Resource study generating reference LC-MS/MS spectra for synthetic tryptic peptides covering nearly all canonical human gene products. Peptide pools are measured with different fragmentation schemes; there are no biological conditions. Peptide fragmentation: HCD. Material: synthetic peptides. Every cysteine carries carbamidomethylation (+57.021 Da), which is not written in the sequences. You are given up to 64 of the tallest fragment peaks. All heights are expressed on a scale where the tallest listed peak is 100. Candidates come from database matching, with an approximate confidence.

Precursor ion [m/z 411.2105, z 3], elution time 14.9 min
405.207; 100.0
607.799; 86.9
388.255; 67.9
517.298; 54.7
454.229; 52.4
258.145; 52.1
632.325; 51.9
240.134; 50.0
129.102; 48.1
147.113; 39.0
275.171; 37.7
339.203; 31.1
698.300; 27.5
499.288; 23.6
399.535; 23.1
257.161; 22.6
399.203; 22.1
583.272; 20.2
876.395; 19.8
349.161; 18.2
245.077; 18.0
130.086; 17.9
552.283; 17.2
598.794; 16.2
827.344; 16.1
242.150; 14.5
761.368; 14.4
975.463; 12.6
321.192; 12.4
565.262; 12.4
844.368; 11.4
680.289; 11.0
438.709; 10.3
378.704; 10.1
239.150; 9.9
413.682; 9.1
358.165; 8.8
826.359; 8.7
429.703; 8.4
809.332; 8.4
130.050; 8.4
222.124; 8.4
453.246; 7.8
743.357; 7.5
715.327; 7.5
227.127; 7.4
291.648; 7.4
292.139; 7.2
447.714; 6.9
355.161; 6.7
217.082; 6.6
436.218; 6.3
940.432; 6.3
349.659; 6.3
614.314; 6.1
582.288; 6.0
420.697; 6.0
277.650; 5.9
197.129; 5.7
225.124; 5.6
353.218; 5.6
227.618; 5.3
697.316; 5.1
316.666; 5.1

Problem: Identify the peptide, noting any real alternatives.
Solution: QKVDEDEIQK [0.99]

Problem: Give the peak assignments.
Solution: 147.113: y1; 275.171: y2; 388.255: y3; 517.298: y4; 632.325: y5; 316.666: y5^2+; 761.368: y6; 876.395: y7; 975.463: y8; 552.283: y9^2+; 257.161: b2; 715.327: b6; 358.165: b6^2+; 844.368: b7; 129.102: y1-H2O; 130.086: y1-NH3; 258.145: y2-NH3; 499.288: y4-H2O; 614.314: y5-H2O; 743.357: y6-H2O; 239.150: b2-H2O; 240.134: b2-NH3; 339.203: b3-NH3; 453.246: b4-H2O; 454.229: b4-NH3; 227.127: b4-H2O^2+; 227.618: b4-NH3^2+; 582.288: b5-H2O; 583.272: b5-NH3; 291.648: b5-H2O^2+; 292.139: b5-NH3^2+; 697.316: b6-H2O; 698.300: b6-NH3; 349.161: b6-H2O^2+; 826.359: b7-H2O; 827.344: b7-NH3; 413.682: b7-H2O^2+; 940.432: b8-NH3; 405.207: precursor-H2O^3+; 217.082: int DE-CO; 242.150: int IQ; 245.077: int DE